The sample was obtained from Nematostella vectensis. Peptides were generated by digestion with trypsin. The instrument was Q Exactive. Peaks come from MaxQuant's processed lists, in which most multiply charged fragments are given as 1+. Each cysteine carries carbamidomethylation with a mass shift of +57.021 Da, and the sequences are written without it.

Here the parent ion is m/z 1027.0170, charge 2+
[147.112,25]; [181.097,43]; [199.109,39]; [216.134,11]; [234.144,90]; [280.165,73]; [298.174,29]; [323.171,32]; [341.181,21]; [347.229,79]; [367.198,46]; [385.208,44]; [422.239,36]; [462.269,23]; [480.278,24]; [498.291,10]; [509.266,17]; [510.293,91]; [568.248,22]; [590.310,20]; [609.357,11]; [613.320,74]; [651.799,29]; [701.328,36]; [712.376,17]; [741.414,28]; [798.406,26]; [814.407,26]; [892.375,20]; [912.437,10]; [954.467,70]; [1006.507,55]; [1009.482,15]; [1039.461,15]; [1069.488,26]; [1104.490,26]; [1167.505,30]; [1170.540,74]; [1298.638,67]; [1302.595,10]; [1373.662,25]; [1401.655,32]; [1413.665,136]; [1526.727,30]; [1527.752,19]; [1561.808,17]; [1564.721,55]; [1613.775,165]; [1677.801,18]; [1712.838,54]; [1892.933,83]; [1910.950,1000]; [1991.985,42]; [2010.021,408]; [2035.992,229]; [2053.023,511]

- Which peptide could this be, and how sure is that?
  [Carbamyl]-VPTVSIDKTDGCQVYLSK (confidence 90%)

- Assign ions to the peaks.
  147.112 is y1, 181.097 is internal-PT-H2O, 199.109 is internal-PT, 216.134 is y2-H2O, 234.144 is y2, 280.165 is internal-PTV-H2O, 298.174 is internal-PTV, 323.171 is b3-H2O, 341.181 is b3, 347.229 is y3, 385.208 is internal-PTVS, 422.239 is b4-H2O, 498.291 is internal-PTVSI, 509.266 is b5-H2O, 510.293 is y4, 609.357 is y5, 613.320 is internal-PTVSID, 954.467 is y8, 1069.488 is y9, 1170.540 is y10, 1298.638 is y11, 1413.665 is y12, 1613.775 is y14, 1712.838 is y15, 1892.933 is y17-H2O, 1910.950 is y17, 2053.023 is prec

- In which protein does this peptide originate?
  Adenylyl cyclase-associated protein (NEMVEDRAFT_v1g161560, A7RQH5), residues 393 to 410.

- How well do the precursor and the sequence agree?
  That is an error of -0.2 ppm, since the calculated m/z is 1027.0172.

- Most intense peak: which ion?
  Ion: y17. m/z: 1910.950. Corresponds to the last 17 residues (PTVSIDKTDGCQVYLSK), charge 1+.